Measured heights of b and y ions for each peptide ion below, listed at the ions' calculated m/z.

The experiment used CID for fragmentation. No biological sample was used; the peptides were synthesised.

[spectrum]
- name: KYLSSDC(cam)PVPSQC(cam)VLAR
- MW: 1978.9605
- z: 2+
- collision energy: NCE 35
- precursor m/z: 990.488
930.483: 100 <y(8)+>
1286.634: 49 <y(11)+>
1126.604: 44 <y(10)+>
1050.492: 40 <b(9)+>
694.341: 24 <b(6)+>
854.371: 14 <b(7)+>
1575.725: 12 <y(14)+>
1488.693: 9 <y(13)+>
1401.661: 8 <y(12)+>
926.440: 7 <y(16)++>
618.339: 5 <y(5)+>
833.430: 4 <y(7)+>
1029.551: 4 <y(9)+>
1688.809: 4 <y(15)+>
405.250: 3 <b(3)+>
746.398: 3 <y(6)+>
1805.856: 3 <b(16)+>
359.240: 2 <y(3)+>
492.282: 2 <b(4)+>
844.908: 2 <y(15)++>
1234.577: 2 <b(11)+>
1362.636: 2 <b(12)+>
1621.735: 2 <b(14)+>
458.309: 1 <y(4)+>
563.805: 1 <y(10)++>
579.314: 1 <b(5)+>
951.424: 1 <b(8)+>
1147.545: 1 <b(10)+>
1851.873: 1 <y(16)+>

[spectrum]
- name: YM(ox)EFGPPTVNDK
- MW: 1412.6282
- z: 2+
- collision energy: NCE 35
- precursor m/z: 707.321
827.426: 100 <y(8)+>
770.404: 85 <y(7)+>
1103.537: 78 <y(10)+>
974.494: 52 <y(9)+>
644.238: 35 <b(5)+>
587.217: 33 <b(4)+>
311.106: 28 <b(2)+>
440.149: 24 <b(3)+>
376.183: 23 <y(3)+>
625.790: 16 <y(11)++>
1038.460: 16 <b(9)+>
475.251: 9 <y(4)+>
1152.503: 8 <b(10)+>
939.392: 7 <b(8)+>
1267.530: 7 <b(11)+>
673.352: 6 <y(6)+>
576.299: 5 <y(5)+>
262.140: 4 <y(2)+>
414.217: 2 <y(8)++>
552.272: 2 <y(10)++>
741.291: 2 <b(6)+>
838.344: 2 <b(7)+>
385.706: 1 <y(7)++>

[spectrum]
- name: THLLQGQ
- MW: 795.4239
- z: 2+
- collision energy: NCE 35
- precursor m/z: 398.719
593.341: 100 <b(5)+>
204.098: 51 <y(2)+>
465.282: 44 <b(4)+>
650.362: 28 <b(6)+>
332.156: 27 <y(3)+>
147.076: 15 <y(1)+>
352.198: 10 <b(3)+>
239.114: 9 <b(2)+>
558.325: 9 <y(5)+>
445.241: 6 <y(4)+>
325.685: 3 <b(6)++>
297.174: 1 <b(5)++>

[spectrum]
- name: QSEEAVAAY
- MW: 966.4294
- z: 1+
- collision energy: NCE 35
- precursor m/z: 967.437
786.363: 100 <b(8)+>
715.326: 40 <b(7)+>
644.289: 35 <b(6)+>
545.220: 7 <b(5)+>
474.183: 3 <b(4)+>
623.304: 3 <y(6)+>
752.346: 2 <y(7)+>

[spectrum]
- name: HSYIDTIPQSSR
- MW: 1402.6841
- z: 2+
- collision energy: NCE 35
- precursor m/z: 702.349
574.294: 100 <y(5)+>
1179.600: 71 <y(10)+>
903.453: 52 <y(8)+>
788.426: 46 <y(7)+>
1016.537: 44 <y(9)+>
830.404: 43 <b(7)+>
687.378: 38 <y(6)+>
616.273: 33 <b(5)+>
1266.632: 28 <y(11)+>
501.246: 21 <b(4)+>
225.098: 16 <b(2)+>
388.162: 11 <b(3)+>
717.320: 10 <b(6)+>
477.242: 4 <y(4)+>
633.820: 4 <y(11)++>
349.183: 3 <y(3)+>
508.772: 3 <y(9)++>
528.261: 3 <b(9)++>
615.293: 3 <b(11)++>
927.457: 3 <b(8)+>
262.151: 2 <y(2)+>
359.164: 2 <b(6)++>
571.777: 2 <b(10)++>
1142.548: 2 <b(10)+>
1229.580: 2 <b(11)+>

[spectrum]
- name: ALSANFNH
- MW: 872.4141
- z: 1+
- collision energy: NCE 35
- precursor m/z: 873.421
689.300: 100 <y(6)+>
718.352: 48 <b(7)+>
602.268: 44 <y(5)+>
531.231: 37 <y(4)+>
417.188: 32 <y(3)+>
604.309: 30 <b(6)+>
270.120: 20 <y(2)+>
802.384: 9 <y(7)+>
457.241: 6 <b(5)+>
343.198: 2 <b(4)+>

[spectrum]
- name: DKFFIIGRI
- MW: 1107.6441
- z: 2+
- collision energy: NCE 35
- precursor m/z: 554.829
865.529: 100 <y(7)+>
718.461: 89 <y(6)+>
497.316: 55 <y(8)++>
458.309: 44 <y(4)+>
571.393: 41 <y(5)+>
391.198: 29 <b(3)+>
489.282: 28 <b(8)++>
345.224: 27 <y(3)+>
651.350: 21 <b(5)+>
538.266: 20 <b(4)+>
764.434: 19 <b(6)+>
244.129: 16 <b(2)+>
229.658: 3 <y(4)++>
359.734: 3 <y(6)++>
433.268: 3 <y(7)++>
288.203: 2 <y(2)+>
326.179: 2 <b(5)++>
821.456: 2 <b(7)+>
977.557: 2 <b(8)+>
286.200: 1 <y(5)++>

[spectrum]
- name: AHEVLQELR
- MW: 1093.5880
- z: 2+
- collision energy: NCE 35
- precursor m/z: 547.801
886.499: 100 <y(7)+>
757.457: 50 <y(6)+>
209.103: 41 <b(2)+>
658.388: 37 <y(5)+>
512.283: 36 <y(8)++>
338.146: 33 <b(3)+>
288.203: 26 <y(2)+>
437.214: 18 <b(4)+>
807.400: 17 <b(7)+>
417.246: 7 <y(3)+>
678.357: 6 <b(6)+>
920.484: 5 <b(8)+>
339.682: 4 <b(6)++>
175.119: 3 <y(1)+>

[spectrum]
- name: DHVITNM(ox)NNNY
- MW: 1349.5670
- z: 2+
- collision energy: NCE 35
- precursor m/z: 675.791
585.254: 100 <b(10)++>
886.336: 86 <y(7)+>
465.246: 85 <b(4)+>
352.162: 47 <b(3)+>
566.293: 38 <b(5)+>
785.288: 38 <y(6)+>
827.372: 38 <b(7)+>
1055.458: 33 <b(9)+>
528.232: 22 <b(9)++>
524.210: 17 <y(4)+>
941.415: 16 <b(8)+>
618.277: 12 <y(10)++>
253.093: 10 <b(2)+>
296.124: 10 <y(2)+>
999.420: 7 <y(8)+>
410.167: 6 <y(3)+>
1169.500: 6 <b(10)+>
680.336: 3 <b(6)+>
1098.488: 3 <y(9)+>
340.672: 2 <b(6)++>
471.211: 2 <b(8)++>
414.189: 1 <b(7)++>

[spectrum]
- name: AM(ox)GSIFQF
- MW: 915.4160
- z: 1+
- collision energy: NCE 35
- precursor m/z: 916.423
751.344: 100 <b(7)+>
623.286: 22 <b(6)+>
441.213: 18 <y(3)+>
476.217: 18 <b(5)+>
698.351: 16 <y(6)+>
276.101: 9 <b(3)+>
554.297: 4 <y(4)+>
294.145: 3 <y(2)+>
845.386: 3 <y(7)+>
641.329: 2 <y(5)+>
363.133: 1 <b(4)+>

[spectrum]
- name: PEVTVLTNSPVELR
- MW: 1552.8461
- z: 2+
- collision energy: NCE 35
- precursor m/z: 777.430
1028.573: 100 <y(9)+>
915.489: 80 <y(8)+>
814.442: 41 <y(7)+>
613.367: 30 <y(5)+>
700.399: 29 <y(6)+>
326.171: 19 <b(3)+>
639.371: 19 <b(6)+>
1228.690: 19 <y(11)+>
1127.642: 18 <y(10)+>
526.287: 17 <b(5)+>
740.419: 9 <b(7)+>
941.494: 9 <b(9)+>
1327.758: 9 <y(12)+>
854.462: 8 <b(8)+>
427.219: 7 <b(4)+>
227.103: 6 <b(2)+>
288.203: 6 <y(2)+>
614.848: 6 <y(11)++>
417.246: 5 <y(3)+>
1266.658: 5 <b(12)+>
1379.742: 4 <b(13)+>
1137.615: 3 <b(11)+>
516.314: 1 <y(4)+>
664.383: 1 <y(12)++>